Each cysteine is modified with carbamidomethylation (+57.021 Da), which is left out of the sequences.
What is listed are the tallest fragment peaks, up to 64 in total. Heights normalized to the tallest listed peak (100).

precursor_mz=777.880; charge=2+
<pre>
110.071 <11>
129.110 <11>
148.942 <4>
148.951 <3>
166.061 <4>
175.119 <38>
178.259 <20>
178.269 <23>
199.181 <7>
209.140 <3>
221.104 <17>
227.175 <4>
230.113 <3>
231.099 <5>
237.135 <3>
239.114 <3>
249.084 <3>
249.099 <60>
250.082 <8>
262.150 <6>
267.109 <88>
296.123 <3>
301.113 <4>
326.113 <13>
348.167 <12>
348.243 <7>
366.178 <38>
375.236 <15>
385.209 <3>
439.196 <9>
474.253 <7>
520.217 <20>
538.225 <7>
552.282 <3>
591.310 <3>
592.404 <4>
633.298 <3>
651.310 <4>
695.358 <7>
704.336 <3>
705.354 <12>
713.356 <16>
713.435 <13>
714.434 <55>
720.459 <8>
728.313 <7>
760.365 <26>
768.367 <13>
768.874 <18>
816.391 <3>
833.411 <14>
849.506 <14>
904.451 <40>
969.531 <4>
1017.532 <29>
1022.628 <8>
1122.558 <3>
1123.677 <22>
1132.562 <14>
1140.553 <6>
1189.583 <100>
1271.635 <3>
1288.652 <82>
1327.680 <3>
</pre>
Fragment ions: [(1189.58, "y11"), (267.11, "b2"), (1288.65, "y12"), (249.10, "b2-H2O"), (904.45, "y8"), (175.12, "y1"), (366.18, "b3"), (1017.53, "y9"), (520.22, "b5-H2O"), (768.87, "precursor-H2O++"), (713.36, "y13++"), (375.24, "y3"), (1132.56, "y10"), (833.41, "y7"), (705.35, "y6"), (348.17, "b3-H2O"), (110.07, "Imm-H"), (538.23, "b5"), (262.15, "y2"), (651.31, "b6"), (591.31, "y5"), (816.39, "y7-NH3"), (633.30, "b6-H2O"), (704.34, "b7-H2O"), (239.11, "a2"), (209.14, "internal HV-CO"), (385.21, "internal VGDL"), (1271.64, "y12-NH3"), (237.14, "internal HV")]
Peptide candidates:
1) EHVGDLAQNTDLSR (99%)
PTMs: none; Chemical formula: C63H103N21O25; Monoisotopic mass: 1553.7434 Da; Backbone bonds with an ion: 12 of 13; Protein's organism: Rhizobium etli; Observed mass: 1553.745 Da; Order not shown by the fragments: T10-D11

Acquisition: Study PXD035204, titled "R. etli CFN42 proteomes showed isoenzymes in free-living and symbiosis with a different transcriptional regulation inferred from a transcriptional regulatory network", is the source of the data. Derived from Rhizobium etli CFN 42. Sample conditions: strain: CFN42; material: free-living cells; setting: free-living culture; time: 6 h growth; medium: minimal medium with ammonium chloride and succinate. Digestion of the proteins employed trypsin. Acquisition: HCD on LTQ.